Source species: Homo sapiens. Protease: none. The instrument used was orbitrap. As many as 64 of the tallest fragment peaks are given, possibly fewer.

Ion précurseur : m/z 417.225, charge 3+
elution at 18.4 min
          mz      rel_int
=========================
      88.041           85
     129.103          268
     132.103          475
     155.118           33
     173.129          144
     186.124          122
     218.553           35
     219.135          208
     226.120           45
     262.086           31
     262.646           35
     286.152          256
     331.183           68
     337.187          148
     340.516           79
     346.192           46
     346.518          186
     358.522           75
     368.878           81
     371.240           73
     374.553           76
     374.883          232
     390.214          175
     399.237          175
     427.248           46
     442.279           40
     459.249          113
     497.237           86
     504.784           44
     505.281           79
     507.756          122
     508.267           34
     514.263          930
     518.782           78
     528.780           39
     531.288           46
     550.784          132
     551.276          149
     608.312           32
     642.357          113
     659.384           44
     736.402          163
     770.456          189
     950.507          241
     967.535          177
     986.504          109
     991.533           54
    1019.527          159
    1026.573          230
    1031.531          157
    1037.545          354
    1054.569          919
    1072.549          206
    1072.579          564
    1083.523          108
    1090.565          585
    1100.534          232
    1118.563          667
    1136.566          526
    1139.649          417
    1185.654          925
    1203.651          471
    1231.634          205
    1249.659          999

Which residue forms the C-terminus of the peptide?
Leucine or isoleucine [L/I].

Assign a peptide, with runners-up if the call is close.
#1 REIDKKM[+15.9949]NSI 0.99

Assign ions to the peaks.
132.10 y1 +I; 219.14 y2 +S; 608.31 y5 +KM[+15.9949]N; 736.40 y6 +K; 286.15 b2 +RE; 399.24 b3 +I; 514.26 b4 +D; 642.36 b5 +K; 770.46 b6 +K; 459.25 b7²⁺ +M[+15.9949]; 1031.53 b8 +N; 1118.56 b9 +S; 497.24 b4-NH3; 967.54 b8-CH4SO; 507.76 b8-NH3²⁺; 1054.57 b9-CH4SO; 550.78 b9-H2O²⁺; 551.28 b9-NH3²⁺; 371.24 a3; 1090.57 a9; 1249.66 p; 88.04 imm D

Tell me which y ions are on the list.
y1, y2, y5 and y6.

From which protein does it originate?
Phosphatidylinositol 3-kinase regulatory subunit gamma (PIK3R3, Q92569), residues 289 to 298.

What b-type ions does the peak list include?
b2, b3, b4, b5, b6, b7, b8 and b9.